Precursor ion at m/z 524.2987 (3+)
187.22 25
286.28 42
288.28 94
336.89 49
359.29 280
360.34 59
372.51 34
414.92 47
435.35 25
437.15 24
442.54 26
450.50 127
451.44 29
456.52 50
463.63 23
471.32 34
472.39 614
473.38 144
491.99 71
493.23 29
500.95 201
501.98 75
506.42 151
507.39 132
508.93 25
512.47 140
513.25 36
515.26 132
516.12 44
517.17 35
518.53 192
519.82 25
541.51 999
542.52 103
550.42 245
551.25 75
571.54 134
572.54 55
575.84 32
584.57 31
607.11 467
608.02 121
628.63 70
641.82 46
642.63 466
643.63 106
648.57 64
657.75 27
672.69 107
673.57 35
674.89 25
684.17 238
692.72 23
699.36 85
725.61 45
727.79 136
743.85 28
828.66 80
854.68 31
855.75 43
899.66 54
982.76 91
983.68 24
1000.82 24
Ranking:
  VSAQEIAEATVLALR 99%
Molecular formula: C68H119N19O23 | Calculated mass: 1569.8726 Da | Error: +1.0 ppm | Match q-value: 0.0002 | Protein: Fructose-bisphosphate aldolase (SELMODRAFT_267384, D8RHM0) | Taxon: Selaginella moellendorffii | Neutral mass: 1569.874 Da
Peak labels: 187.22 -> b2, 288.28 -> y2, 359.29 -> y3, 360.34 -> y3 iso1, 372.51 -> y7^2, 414.92 -> b8^2, 450.50 -> b9^2, 472.39 -> y4, 473.38 -> y4 iso1, 500.95 -> b10^2, 515.26 -> b5, 516.12 -> b5 iso1, 518.53 -> prec-H2O^3, 541.51 -> b11-H2O^2, 550.42 -> b11^2, 571.54 -> y5, 572.54 -> y5 iso1, 607.11 -> b12^2, 642.63 -> b13^2, 672.69 -> y6, 673.57 -> y6 iso1, 684.17 -> y13-H2O^2, 699.36 -> b7, 828.66 -> b8, 899.66 -> b9

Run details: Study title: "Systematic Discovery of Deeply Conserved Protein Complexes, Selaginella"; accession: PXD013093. organism=Selaginella moellendorffii. Protease: trypsin. Measurements were performed with Orbitrap Fusion Lumos as the instrument. MS2 resolution: low (0.5 m/z tolerance).